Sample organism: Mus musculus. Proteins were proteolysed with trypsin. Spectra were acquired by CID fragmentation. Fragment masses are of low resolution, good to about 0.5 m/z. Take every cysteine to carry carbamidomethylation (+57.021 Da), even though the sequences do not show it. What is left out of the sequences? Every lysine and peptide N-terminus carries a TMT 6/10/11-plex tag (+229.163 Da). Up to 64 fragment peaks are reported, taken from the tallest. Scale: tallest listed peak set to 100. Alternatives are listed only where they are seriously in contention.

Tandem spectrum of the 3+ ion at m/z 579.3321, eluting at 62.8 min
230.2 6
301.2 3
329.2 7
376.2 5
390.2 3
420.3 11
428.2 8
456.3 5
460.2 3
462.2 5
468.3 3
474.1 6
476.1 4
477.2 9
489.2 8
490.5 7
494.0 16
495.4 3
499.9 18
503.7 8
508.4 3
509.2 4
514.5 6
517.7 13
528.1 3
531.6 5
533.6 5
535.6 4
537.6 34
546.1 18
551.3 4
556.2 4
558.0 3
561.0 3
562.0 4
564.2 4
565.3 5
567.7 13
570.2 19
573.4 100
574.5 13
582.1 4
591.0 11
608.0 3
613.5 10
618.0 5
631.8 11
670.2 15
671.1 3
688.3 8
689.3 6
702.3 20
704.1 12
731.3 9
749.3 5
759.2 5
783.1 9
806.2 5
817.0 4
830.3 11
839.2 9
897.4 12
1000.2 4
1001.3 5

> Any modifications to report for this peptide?
No, none to report.

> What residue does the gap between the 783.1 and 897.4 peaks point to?
Observed 114.3, residue mass 114.0, matched to asparagine (N).

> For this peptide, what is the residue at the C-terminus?
R, that is, arginine.

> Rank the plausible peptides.
* INVGGLNHEVLWR, 99%

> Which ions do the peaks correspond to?
ion	m/z
y6²⁺	420.3
y3	474.1
y7²⁺	477.2
b8²⁺	517.7
a3	528.1
y8²⁺	533.6
y10²⁺	591.0
b10²⁺	631.8
b5	670.2
b5 iso1	671.1
y5	702.3
b6	783.1
y6	839.2
b7	897.4

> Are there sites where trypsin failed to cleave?
Zero missed sites.

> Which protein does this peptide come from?
Potassium voltage-gated channel subfamily B member 2 (Kcnb2, A6H8H5), residues 39 to 51.